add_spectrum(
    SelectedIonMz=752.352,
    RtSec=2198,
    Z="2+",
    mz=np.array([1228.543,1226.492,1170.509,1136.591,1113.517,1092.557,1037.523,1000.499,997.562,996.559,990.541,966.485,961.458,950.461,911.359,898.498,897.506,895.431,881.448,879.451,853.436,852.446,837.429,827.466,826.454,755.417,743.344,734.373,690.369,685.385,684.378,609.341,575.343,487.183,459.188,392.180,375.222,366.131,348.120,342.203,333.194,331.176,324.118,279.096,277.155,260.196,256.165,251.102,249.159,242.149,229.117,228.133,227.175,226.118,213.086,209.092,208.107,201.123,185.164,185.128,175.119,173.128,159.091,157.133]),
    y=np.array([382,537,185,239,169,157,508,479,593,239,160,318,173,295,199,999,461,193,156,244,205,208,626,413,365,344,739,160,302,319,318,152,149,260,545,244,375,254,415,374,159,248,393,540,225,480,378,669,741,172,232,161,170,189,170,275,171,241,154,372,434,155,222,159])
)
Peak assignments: y(2) 260.196 | y(3) 375.222 | y(5) 575.343 | y(6) 690.369 | y(7) 837.429 | y(8) 1000.499 | b(2) 226.118 | b(2)-H2O 208.107 | b(2)-NH3 209.092 | b(3)-NH3 324.118 | b(4)-NH3 487.183 | b(7)-H2O 911.359 | b(10)-H2O 1226.492 | parent-H2O++ 743.344
Best candidate: QPDYYFDTVDLK [firm]
PTMs: none | Formula: C70H98N14O23 | Calculated mass: 1502.6929 Da | Matched intensity: 25% | Cleavages seen: 7 of 11 | Precursor neutral mass: 1502.689 Da

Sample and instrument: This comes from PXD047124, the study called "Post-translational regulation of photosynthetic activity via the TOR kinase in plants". Organism(s): Nicotiana benthamiana. The sample: material: leaf; treatment: biotin labelling; time: 30 min; extract: streptavidin enrichment of biotinylated proteins. The sample was digested using trypsin. MS2 spectra: HCD, acquired on Q Exactive.